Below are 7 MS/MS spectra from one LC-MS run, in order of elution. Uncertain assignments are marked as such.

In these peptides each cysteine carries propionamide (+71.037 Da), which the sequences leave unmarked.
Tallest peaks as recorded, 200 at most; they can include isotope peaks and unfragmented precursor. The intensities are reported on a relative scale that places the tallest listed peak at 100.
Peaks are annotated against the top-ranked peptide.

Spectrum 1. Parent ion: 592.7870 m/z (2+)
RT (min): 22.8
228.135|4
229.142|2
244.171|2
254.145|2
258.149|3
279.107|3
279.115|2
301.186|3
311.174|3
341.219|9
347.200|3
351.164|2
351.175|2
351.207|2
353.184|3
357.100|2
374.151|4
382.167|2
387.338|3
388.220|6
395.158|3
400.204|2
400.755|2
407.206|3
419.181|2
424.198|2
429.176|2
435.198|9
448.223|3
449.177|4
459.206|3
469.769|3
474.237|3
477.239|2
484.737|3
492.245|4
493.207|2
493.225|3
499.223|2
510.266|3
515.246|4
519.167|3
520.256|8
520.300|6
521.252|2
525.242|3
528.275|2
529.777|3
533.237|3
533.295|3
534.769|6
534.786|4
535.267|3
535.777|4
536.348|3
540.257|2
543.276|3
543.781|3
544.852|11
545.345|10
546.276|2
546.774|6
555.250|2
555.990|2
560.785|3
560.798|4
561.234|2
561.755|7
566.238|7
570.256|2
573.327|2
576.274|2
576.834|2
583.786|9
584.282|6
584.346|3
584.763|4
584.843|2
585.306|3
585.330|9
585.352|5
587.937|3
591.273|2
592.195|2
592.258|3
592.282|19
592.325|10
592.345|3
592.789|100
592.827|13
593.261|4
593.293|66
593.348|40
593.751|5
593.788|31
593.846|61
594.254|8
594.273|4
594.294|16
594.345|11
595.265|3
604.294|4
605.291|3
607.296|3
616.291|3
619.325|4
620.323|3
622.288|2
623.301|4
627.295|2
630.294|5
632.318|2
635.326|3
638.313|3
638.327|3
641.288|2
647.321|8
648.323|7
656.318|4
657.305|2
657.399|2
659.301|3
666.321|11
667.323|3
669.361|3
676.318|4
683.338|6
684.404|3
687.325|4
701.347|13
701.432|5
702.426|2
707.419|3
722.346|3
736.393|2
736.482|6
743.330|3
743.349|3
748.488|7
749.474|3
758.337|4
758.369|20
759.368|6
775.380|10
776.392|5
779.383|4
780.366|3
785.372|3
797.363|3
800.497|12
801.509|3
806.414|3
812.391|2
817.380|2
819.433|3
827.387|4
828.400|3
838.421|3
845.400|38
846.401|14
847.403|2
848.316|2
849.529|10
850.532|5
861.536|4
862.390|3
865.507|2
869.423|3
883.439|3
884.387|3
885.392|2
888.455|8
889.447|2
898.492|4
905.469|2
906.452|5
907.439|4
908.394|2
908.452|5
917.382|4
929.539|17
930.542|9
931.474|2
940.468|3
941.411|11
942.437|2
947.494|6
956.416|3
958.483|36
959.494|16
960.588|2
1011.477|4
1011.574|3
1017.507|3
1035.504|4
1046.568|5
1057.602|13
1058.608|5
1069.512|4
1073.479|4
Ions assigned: 301.186 y3+ | 388.220 y4+ | 647.321 y6+ | 775.380 y7+ | 888.455 y8+ | 666.321 b6+ | 797.363 b7+ | 884.387 b8+ | 941.411 b9+ | 630.294 y6-NH3+ | 758.337 y7-NH3+ | 279.107 b3-H2O+ | 520.256 b5-H2O+ | 638.327 a6+ | 583.786 p-H2O++ | 592.789 p++ | 584.282 p-H2O++ M+1 | 593.293 p++ M+1 | 667.323 b6+ M+1 | 885.392 b8+ M+1
Likeliest peptide: QGE(-h2o)LQQMSGPK [0.75]

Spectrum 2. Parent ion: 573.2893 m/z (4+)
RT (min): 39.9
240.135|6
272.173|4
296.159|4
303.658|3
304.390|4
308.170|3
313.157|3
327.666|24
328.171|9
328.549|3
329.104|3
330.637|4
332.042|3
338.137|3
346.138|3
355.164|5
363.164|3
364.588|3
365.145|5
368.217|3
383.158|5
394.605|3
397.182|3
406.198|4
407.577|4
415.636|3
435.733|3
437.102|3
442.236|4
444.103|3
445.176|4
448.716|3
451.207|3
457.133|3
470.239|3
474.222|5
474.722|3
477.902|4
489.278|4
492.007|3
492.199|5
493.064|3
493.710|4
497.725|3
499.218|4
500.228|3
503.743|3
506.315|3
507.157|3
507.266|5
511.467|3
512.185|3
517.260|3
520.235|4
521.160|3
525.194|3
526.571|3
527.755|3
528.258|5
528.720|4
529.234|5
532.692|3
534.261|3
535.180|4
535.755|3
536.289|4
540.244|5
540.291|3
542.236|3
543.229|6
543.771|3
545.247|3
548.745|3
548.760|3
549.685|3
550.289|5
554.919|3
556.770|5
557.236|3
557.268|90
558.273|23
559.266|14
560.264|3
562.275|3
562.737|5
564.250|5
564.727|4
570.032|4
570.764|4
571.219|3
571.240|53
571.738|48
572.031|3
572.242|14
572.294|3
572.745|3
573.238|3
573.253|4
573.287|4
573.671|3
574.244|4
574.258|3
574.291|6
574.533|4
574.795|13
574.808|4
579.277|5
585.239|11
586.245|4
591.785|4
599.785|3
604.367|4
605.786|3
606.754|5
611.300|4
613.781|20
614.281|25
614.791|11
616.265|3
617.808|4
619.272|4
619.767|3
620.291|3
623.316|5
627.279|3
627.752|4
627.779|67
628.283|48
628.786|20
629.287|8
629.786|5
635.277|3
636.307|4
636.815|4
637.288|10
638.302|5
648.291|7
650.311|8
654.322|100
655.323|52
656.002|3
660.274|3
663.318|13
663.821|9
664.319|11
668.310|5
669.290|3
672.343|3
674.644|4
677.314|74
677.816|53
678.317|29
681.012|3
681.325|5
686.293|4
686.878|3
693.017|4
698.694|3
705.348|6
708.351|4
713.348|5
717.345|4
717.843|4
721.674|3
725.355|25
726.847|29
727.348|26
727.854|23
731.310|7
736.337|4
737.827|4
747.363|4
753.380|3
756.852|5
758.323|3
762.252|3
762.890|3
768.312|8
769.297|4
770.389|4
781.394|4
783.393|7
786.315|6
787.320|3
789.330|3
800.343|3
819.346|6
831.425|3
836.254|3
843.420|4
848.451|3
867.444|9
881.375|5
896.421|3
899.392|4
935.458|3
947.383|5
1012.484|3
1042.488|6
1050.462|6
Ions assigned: 272.173 y2+ | 442.236 y4+ | 557.268 y5+ | 654.322 y6+ | 327.666 y6++ | 725.355 y7+ | 445.176 b4+ | 660.274 b6+ | 330.637 b6++ | 731.310 b7+ | 947.383 b9+ | 571.240 b11++ | 627.779 b12++ | 677.314 b13++ | 726.847 b14++ | 783.393 b15++ | 867.444 b17++ | 540.244 y5-NH3+ | 636.307 y6-H2O+ | 637.288 y6-NH3+ | 800.343 b8-H2O+ | 619.272 b12-NH3++ | 668.310 b13-H2O++ | 573.287 p++++ | 308.170 internal HGL | 383.158 internal PDT(-h2o)S | 328.171 y6++ M+1 | 558.273 y5+ M+1 | 571.738 b11++ M+1 | 572.242 b11++ M+2 | 572.745 b11++ M+3 | 628.283 b12++ M+1 | 628.786 b12++ M+2 | 629.287 b12++ M+3 | 655.323 y6+ M+1 | 677.816 b13++ M+1 | 678.317 b13++ M+2 | 727.348 b14++ M+1 | 727.854 b14++ M+2
Likeliest peptide: SGYHQSASEHGLVVIAPDT(-h2o)SPR [0.50]; alternatively SGYHQSASEHGLVVIAPDTS(-h2o)PR [0.35]; alternatively SGYHQSASEHGLVVIAPD(-h2o)TSPR [0.05]
From protein: S-formylglutathione hydrolase (ESD, P10768)

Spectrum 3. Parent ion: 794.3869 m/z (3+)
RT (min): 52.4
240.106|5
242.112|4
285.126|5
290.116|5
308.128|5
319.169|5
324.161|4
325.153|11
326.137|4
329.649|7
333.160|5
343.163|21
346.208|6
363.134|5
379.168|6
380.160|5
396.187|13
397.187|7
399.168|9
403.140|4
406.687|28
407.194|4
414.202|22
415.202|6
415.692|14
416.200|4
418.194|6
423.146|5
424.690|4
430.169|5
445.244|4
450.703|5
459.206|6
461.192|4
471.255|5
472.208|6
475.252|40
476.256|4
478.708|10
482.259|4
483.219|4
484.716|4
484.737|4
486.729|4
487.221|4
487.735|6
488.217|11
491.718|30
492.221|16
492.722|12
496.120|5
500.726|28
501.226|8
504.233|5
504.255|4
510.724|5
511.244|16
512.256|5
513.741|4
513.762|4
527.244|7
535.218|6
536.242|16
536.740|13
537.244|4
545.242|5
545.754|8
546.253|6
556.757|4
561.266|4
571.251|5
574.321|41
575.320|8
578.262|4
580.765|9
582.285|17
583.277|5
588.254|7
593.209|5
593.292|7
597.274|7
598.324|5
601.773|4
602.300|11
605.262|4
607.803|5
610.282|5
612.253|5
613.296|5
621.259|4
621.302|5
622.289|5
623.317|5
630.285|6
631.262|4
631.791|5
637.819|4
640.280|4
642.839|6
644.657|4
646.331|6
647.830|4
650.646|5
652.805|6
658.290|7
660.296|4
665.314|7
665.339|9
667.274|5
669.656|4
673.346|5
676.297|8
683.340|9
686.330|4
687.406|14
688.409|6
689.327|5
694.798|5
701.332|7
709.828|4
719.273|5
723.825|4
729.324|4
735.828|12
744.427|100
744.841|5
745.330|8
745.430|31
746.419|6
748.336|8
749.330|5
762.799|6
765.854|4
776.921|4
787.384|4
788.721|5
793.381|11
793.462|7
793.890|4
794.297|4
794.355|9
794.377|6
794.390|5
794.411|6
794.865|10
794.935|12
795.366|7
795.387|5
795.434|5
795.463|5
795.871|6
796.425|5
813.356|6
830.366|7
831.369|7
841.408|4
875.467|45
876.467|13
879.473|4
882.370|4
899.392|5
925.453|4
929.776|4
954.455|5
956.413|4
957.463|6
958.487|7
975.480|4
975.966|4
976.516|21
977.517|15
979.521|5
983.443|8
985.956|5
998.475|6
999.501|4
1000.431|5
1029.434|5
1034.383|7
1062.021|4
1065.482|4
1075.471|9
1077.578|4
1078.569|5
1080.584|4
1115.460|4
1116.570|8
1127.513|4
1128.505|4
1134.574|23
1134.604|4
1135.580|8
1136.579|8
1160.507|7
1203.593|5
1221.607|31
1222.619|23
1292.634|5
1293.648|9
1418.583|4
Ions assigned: 346.208 y3+ | 475.252 y4+ | 574.321 y5+ | 687.406 y6+ | 744.427 y7+ | 875.467 y8+ | 976.516 y9+ | 1077.578 y10+ | 1134.574 y11+ | 1221.607 y12+ | 1292.634 y13+ | 527.244 b5+ | 830.366 b8+ | 1160.507 b12+ | 958.487 y9-H2O+ | 1116.570 y11-H2O+ | 1203.593 y12-H2O+ | 602.300 y12-H2O++ | 637.819 y13-H2O++ | 673.346 y14-H2O++ | 813.356 b8-NH3+ | 899.392 b9-H2O+ | 1000.431 b10-H2O+ | 788.721 p-NH3+++ | 794.377 p+++ | 290.116 internal TMG | 488.217 internal PATMS | 476.256 y4+ M+1 | 575.320 y5+ M+1 | 688.409 y6+ M+1 | 745.430 y7+ M+1 | 831.369 b8+ M+1 | 876.467 y8+ M+1 | 977.517 y9+ M+1 | 1135.580 y11+ M+1 | 1136.579 y11+ M+2 | 1222.619 y12+ M+1
Likeliest peptide: (fo)-QTTAPATMSTAASGTTMGLVEQAK [0.30]

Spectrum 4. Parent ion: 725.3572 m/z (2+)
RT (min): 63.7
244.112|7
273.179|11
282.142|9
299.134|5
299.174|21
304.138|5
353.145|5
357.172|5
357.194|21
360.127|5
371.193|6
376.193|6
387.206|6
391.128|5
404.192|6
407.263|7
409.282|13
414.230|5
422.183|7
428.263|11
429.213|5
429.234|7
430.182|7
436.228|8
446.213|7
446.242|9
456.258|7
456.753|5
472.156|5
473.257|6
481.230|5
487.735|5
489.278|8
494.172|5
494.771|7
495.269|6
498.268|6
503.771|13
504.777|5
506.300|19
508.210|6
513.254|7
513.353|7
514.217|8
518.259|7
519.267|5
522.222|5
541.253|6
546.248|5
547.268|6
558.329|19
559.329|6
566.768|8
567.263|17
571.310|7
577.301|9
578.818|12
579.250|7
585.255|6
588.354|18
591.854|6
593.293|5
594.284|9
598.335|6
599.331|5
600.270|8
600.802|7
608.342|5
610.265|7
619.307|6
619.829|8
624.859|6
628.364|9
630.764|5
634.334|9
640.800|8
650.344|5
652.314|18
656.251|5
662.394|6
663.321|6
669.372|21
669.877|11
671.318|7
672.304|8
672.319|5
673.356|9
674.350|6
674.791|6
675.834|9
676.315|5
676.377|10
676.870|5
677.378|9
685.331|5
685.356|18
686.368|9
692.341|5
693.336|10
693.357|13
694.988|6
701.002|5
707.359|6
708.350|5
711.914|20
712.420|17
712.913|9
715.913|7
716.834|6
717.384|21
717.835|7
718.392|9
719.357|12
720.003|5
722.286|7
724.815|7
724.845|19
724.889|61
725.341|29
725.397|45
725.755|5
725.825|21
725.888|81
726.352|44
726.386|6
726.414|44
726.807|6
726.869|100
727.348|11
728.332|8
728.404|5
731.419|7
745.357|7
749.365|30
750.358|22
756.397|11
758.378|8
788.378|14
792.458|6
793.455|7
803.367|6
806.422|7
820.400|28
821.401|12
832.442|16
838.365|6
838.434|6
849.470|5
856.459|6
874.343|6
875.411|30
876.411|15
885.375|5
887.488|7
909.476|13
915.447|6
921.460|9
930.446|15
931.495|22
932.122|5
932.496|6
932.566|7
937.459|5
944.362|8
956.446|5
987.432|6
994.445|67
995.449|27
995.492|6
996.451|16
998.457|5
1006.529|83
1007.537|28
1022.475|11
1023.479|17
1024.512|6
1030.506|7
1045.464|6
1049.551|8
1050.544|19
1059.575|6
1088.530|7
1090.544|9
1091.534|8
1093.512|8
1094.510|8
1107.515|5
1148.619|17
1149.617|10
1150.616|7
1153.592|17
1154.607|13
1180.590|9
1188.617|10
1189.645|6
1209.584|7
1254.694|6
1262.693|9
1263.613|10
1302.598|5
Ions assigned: 508.210 y4+ | 579.250 y5+ | 692.341 y6+ | 749.365 y7+ | 820.400 y8+ | 994.445 y9+ | 1093.512 y10+ | 547.268 y10++ | 1263.613 y12+ | 244.112 b2+ | 357.194 b3+ | 456.258 b4+ | 758.378 b7+ | 756.397 y8-CH4SO+ | 803.367 y8-NH3+ | 930.446 y9-CH4SO+ | 428.263 a4+ | 693.357 p-CH4SO++ | 716.834 p-NH3++ | 821.401 y8+ M+1 | 995.449 y9+ M+1 | 996.451 y9+ M+2 | 1094.510 y10+ M+1
Likeliest peptide: WGLVCAGLADM(ox)AR [0.99]
Modifications: oxidation on M11
Molecular formula: C62H100N18O18S2
From protein: Mitochondrial pyruvate carrier 2 (MPC2, O95563)

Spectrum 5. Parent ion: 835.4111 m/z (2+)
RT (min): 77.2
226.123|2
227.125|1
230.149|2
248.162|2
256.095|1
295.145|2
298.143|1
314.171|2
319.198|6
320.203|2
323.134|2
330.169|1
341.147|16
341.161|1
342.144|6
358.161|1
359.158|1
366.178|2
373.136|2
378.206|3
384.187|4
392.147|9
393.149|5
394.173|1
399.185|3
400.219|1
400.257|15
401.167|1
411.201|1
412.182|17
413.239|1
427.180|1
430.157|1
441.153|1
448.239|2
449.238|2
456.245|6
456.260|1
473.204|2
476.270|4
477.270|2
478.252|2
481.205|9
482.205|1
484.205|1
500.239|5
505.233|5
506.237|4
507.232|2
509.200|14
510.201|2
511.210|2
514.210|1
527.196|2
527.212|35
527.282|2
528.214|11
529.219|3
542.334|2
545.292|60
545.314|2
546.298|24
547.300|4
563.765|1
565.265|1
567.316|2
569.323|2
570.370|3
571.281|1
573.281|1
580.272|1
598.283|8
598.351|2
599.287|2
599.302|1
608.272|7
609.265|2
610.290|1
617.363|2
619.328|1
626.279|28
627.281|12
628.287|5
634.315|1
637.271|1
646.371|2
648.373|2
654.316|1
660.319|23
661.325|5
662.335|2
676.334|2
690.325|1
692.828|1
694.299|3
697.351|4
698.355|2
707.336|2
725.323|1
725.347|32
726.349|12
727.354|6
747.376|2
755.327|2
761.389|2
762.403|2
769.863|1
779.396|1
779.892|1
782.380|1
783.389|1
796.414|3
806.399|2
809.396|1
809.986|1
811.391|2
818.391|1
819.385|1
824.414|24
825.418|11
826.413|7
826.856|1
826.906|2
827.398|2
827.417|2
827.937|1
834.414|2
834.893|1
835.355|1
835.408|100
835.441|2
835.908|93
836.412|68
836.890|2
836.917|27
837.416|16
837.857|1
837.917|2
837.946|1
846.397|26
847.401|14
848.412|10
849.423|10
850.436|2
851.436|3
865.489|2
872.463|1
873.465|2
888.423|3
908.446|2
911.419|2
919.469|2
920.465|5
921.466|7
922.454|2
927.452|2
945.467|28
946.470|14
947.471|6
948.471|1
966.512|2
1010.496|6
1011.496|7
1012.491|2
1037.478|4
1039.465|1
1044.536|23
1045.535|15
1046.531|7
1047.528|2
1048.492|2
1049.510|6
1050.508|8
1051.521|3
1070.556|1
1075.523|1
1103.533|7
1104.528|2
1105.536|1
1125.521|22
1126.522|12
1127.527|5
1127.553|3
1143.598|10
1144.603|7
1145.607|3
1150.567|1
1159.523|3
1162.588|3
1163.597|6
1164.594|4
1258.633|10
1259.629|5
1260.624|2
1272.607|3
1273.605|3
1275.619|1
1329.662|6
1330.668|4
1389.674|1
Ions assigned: 248.162 y2+ | 319.198 y3+ | 448.239 y4+ | 545.292 y5+ | 660.319 y6+ | 846.397 y7+ | 945.467 y8+ | 1044.536 y9+ | 1143.598 y10+ | 1258.633 y11+ | 1329.662 y12+ | 341.147 b4+ | 412.182 b5+ | 527.212 b6+ | 626.279 b7+ | 725.347 b8+ | 824.414 b9+ | 1010.496 b10+ | 1125.521 b11+ | 230.149 y2-H2O+ | 527.282 y5-H2O+ | 927.452 y8-H2O+ | 323.134 b4-H2O+ | 394.173 b5-H2O+ | 509.200 b6-H2O+ | 608.272 b7-H2O+ | 707.336 b8-H2O+ | 806.399 b9-H2O+ | 384.187 a5+ | 598.283 a7+ | 697.351 a8+ | 835.408 p++ | 314.171 internal DVV | 373.136 internal ADAD | 399.185 internal PEAT | 401.167 internal DADV | 413.239 internal DVVV | 320.203 y3+ M+1 | 510.201 b6-H2O+ M+1 | 528.214 b6+ M+1 | 529.219 b6+ M+2 | 546.298 y5+ M+1 | 547.300 y5+ M+2 | 599.287 a7+ M+1 | 627.281 b7+ M+1 | 628.287 b7+ M+2 | 661.325 y6+ M+1 | 662.335 y6+ M+2 | 698.355 a8+ M+1 | 726.349 b8+ M+1 | 727.354 b8+ M+2 | 825.418 b9+ M+1 | 835.908 p++ M+1 | 836.412 p++ M+2 | 836.917 p++ M+3 | 847.401 y7+ M+1 | 848.412 y7+ M+2 | 946.470 y8+ M+1 | 947.471 y8+ M+2 | 948.471 y8+ M+3 | 1045.535 y9+ M+1 | 1046.531 y9+ M+2 | 1047.528 y9+ M+3 | 1126.522 b11+ M+1 | 1127.527 b11+ M+2 | 1144.603 y10+ M+1 | 1145.607 y10+ M+2 | 1259.629 y11+ M+1 | 1260.624 y11+ M+2 | 1330.668 y12+ M+1
Likeliest peptide: PGADADVVVWDPEATK [0.99]
Modifications: none
Molecular formula: C74H112N18O26
From protein: Dihydropyrimidinase-related protein 5 (DPYSL5, Q9BPU6)

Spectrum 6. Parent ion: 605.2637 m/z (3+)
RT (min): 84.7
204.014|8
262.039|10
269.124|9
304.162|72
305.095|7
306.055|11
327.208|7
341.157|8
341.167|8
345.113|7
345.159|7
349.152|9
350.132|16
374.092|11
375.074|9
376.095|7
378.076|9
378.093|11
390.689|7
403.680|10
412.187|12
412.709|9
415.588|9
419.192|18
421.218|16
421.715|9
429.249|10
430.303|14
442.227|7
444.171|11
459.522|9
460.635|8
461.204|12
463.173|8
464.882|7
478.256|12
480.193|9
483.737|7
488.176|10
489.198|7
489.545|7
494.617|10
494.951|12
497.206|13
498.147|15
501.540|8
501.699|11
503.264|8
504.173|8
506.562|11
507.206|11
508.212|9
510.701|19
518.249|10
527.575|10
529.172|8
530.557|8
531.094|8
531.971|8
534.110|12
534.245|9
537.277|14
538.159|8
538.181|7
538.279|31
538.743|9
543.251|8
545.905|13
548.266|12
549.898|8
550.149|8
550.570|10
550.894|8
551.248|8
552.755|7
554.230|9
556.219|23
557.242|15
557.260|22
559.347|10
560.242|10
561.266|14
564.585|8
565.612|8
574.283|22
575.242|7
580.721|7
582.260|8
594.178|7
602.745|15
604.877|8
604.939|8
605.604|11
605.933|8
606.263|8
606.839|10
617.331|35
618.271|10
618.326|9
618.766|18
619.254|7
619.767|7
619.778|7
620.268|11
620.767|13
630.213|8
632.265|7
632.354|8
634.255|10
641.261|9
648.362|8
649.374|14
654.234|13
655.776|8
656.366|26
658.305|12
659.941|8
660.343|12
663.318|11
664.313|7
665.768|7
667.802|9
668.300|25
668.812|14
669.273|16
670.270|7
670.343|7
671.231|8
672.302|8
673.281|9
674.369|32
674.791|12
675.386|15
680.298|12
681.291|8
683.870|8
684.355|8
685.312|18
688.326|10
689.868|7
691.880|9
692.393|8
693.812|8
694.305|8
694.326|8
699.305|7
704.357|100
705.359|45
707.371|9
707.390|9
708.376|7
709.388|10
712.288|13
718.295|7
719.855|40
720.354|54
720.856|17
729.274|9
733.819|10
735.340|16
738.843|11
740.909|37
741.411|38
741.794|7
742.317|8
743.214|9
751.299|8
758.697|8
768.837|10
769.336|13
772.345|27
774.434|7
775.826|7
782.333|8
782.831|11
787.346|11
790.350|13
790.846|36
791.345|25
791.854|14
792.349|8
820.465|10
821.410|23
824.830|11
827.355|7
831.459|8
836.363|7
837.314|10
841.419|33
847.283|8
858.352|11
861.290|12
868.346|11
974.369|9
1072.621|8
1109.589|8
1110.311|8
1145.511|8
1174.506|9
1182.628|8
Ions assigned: 304.162 y2+ | 419.192 y3+ | 518.249 y4+ | 617.331 y5+ | 704.357 y6+ | 841.419 y7+ | 421.218 y7++ | 618.271 y10++ | 667.802 y11++ | 790.350 y13++ | 349.152 b3+ | 480.193 b4+ | 463.173 b4-NH3+ | 705.359 y6+ M+1
Likeliest peptide: AYNMVDIIHSVVDER and an iron(III) ion in place of three protons (+52.911 Da), position not fixed by the fragments [0.90]
From protein: Propionyl-CoA carboxylase beta chain, mitochondrial (PCCB, P05166)

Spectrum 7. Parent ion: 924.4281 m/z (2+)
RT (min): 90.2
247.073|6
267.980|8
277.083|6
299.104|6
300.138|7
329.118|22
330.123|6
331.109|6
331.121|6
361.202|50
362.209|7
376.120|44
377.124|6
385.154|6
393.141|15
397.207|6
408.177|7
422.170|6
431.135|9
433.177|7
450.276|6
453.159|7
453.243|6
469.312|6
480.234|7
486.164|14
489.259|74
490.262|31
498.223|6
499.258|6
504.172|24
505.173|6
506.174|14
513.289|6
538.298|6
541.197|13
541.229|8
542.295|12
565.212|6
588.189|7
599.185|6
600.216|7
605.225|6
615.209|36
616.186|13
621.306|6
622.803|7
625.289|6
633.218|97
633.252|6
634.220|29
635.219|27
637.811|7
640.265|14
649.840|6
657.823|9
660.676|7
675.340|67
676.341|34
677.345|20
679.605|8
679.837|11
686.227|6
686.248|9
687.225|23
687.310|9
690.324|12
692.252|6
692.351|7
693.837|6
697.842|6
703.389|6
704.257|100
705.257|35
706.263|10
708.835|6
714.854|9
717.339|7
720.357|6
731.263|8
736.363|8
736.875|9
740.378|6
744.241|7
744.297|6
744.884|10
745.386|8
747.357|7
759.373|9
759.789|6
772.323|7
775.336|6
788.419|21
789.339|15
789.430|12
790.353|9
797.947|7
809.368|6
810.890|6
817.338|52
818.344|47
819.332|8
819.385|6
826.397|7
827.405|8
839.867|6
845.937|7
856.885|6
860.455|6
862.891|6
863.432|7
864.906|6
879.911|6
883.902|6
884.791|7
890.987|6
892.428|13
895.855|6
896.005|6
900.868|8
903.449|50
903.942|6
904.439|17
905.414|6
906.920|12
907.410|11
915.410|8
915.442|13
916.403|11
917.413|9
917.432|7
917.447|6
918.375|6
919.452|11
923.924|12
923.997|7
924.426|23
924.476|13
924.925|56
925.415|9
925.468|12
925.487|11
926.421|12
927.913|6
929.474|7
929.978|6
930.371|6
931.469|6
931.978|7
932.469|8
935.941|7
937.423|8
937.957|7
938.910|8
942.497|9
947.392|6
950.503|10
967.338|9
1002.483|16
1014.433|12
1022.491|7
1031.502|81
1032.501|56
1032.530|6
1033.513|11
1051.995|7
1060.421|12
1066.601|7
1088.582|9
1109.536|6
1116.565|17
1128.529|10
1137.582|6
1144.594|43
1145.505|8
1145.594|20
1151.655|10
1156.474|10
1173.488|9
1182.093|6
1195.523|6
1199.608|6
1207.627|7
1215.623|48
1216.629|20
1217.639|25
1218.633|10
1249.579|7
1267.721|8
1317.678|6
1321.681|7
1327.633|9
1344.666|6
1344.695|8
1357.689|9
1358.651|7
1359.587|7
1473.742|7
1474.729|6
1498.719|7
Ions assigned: 361.202 y2+ | 489.259 y3+ | 675.340 y4+ | 788.419 y5+ | 903.449 y6+ | 1031.502 y7+ | 1144.594 y8+ | 1215.623 y9+ | 1344.695 y10+ | 736.875 y11++ | 376.120 b3+ | 504.172 b4+ | 633.218 b5+ | 704.257 b6+ | 817.338 b7+ | 1060.421 b9+ | 1173.488 b10+ | 1359.587 b11+ | 1327.633 y10-NH3+ | 486.164 b4-H2O+ | 615.209 b5-H2O+ | 616.186 b5-NH3+ | 686.248 b6-H2O+ | 687.225 b6-NH3+ | 1156.474 b10-NH3+ | 605.225 a5+ | 915.410 p-H2O++ | 924.426 p++ | 362.209 y2+ M+1 | 377.124 b3+ M+1 | 490.262 y3+ M+1 | 505.173 b4+ M+1 | 634.220 b5+ M+1 | 676.341 y4+ M+1 | 677.345 y4+ M+2 | 705.257 b6+ M+1 | 706.263 b6+ M+2 | 818.344 b7+ M+1 | 1032.501 y7+ M+1 | 1033.513 y7+ M+2 | 1145.594 y8+ M+1 | 1216.629 y9+ M+1 | 1217.639 y9+ M+2 | 1218.633 y9+ M+3
Likeliest peptide: (fo)-MTDQEAIQDLWQWR [0.50]; alternatively MT(fo)DQEAIQDLWQWR [0.20]

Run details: Organism(s): Homo sapiens. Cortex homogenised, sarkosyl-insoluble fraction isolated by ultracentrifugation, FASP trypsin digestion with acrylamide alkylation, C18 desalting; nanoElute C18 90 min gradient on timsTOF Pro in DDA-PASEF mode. Recorded for this sample: material: cerebral cortex; clinical group: chronic traumatic encephalopathy; extract: sarkosyl-insoluble fraction. The digesting enzyme was trypsin. Measured on timsTOF Pro.